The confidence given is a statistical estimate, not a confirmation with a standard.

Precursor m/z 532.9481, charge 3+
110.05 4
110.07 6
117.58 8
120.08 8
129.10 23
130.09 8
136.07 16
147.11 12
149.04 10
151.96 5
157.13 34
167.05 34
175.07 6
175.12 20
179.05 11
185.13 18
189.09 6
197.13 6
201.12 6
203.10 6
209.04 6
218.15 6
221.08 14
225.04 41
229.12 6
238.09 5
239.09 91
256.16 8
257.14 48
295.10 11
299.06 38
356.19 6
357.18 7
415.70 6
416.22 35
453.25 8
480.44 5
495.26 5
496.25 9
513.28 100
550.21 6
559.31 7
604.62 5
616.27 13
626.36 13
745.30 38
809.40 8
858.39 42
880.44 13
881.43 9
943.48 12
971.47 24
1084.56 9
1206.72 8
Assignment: TNREDEILLPPSGR - 99%
Chemical formula: C67H113N21O24
Theoretical neutral mass: 1595.8267 Da
Bond coverage: 7 of 13
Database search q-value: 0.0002
Protein's organism: Nitrospira moscoviensis
Order taken from the database: T1-D5, P11-G13
Identified fragments:
mz,ion
175.12,y1
257.14,y5++
416.22,y4
495.26,y5-H2O
496.25,y5-NH3
513.28,y5
616.27,b5
626.36,y6
745.30,b6
858.39,b7
943.48,a8
971.47,b8
1084.56,b9

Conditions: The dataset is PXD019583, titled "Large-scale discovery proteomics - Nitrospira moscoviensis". The specimen is from Nitrospira moscoviensis. Experimental condition: run type: fraction series; strain: M-1; genome: NZ_CP011801.1; material: cells; medium: NOB mineral salts medium with nitrite; setting: membrane bioreactor, steady state; extract: soluble protein fraction, high pH reversed-phase fractionated; fraction: high pH fraction 2. Proteins were proteolysed with trypsin. The data come from Q Exactive.